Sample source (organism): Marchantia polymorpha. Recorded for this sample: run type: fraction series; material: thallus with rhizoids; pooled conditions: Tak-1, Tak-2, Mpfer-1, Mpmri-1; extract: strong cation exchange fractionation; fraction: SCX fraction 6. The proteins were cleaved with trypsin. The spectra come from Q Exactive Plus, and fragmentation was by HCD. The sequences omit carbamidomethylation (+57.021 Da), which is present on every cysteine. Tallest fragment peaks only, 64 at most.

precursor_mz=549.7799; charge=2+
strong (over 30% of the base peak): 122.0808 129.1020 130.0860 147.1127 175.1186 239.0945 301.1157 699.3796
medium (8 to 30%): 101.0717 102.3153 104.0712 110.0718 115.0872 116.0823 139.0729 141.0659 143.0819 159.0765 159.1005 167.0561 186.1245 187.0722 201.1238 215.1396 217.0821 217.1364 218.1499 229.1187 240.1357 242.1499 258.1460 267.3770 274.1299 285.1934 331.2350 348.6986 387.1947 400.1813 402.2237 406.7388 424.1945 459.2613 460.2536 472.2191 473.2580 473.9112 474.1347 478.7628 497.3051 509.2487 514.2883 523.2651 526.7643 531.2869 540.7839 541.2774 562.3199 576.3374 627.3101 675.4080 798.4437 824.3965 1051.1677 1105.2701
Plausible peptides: {"GENVHSSIQK": "very strong, 99%"}
Modified residues: none
Molecular formula: C45H75N15O17
Precursor mass error: -1.2 ppm
Intensity explained: 38%
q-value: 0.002
From protein: Deoxynucleoside kinase domain-containing protein (AXG93_4762s1050, A0A176W368)
Residues: 595-604
Residues whose order the peaks leave open: G1-E2, S6-I8
What each peak is: {"y(1)": 147.1127, "y(5)": 562.3199, "y(6)": 699.3796, "y(7)": 798.4437, "b(2)": 187.0722, "b(3)": 301.1157, "b(4)": 400.1813, "b(8)": 824.3965, "y(1)-H2O": 129.1020, "y(1)-NH3": 130.0860, "y(2)-NH3": 258.1460, "a(2)": 159.0765, "parent-H2O^2": 540.7839, "parent-NH3^2": 541.2774, "Imm-Q": 101.0717, "Imm-H": 110.0718}